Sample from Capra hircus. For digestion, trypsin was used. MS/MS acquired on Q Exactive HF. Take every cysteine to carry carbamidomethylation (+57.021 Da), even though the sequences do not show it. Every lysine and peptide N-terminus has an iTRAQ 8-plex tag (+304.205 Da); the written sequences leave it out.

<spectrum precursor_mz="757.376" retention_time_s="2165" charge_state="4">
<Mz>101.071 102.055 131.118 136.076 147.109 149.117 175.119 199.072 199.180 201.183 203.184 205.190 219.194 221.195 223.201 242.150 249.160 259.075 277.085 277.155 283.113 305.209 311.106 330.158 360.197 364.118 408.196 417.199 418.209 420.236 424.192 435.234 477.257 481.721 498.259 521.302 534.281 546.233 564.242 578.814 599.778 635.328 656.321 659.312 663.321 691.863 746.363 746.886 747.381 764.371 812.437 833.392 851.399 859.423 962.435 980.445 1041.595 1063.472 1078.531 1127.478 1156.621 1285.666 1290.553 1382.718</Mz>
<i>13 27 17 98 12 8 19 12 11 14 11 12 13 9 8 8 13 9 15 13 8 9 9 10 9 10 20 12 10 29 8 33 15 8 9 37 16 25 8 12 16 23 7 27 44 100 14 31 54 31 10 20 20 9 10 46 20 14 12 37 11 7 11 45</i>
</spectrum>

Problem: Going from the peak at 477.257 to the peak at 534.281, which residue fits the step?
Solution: A residue mass of 57.021, that of glycine (G), matches the observed gap of 57.024.

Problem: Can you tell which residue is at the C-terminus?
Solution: R, that is, arginine.

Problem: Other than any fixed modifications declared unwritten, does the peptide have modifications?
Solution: Yes, it has deamidation on N1 and oxidation on M8.

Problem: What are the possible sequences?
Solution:
#1 N(+0.98)GGETSEM(+15.99)YLIQPEDSSKPYR [99%]

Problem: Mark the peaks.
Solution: {"101.071": "Q immonium", "102.055": "E immonium", "136.076": "Y immonium", "175.119": "y(1)", "242.150": "int. IQ", "249.160": "int. YL-CO", "259.075": "int. EM(+15.99)-H2O", "277.085": "int. EM(+15.99)", "277.155": "int. YL", "305.209": "cleaved tag", "311.106": "int. M(+15.99)Y", "364.118": "int. SEM(+15.99)", "418.209": "y(3)-NH3", "420.236": "b(1)", "435.234": "y(3)", "477.257": "b(2)", "521.302": "y(6) 2+", "534.281": "b(3)", "578.814": "y(7) 2+", "635.328": "a(4)", "663.321": "b(4)", "691.863": "y(9) 2+", "746.363": "b(5)-H2O", "746.886": "y(10)-H2O 2+", "747.381": "y(10)-NH3 2+", "764.371": "b(5)", "812.437": "y(11) 2+", "833.392": "b(6)-H2O", "851.399": "b(6)", "962.435": "b(7)-H2O", "980.445": "b(7)", "1041.595": "y(6)", "1127.478": "b(8)", "1156.621": "y(7)", "1285.666": "y(8)", "1290.553": "b(9)", "1382.718": "y(9)"}

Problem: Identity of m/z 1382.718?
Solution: m/z: 1382.718 | Ion: y(9) | Description: the last 9 residues (PEDSSKPYR), charge 1+

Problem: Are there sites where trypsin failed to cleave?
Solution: None.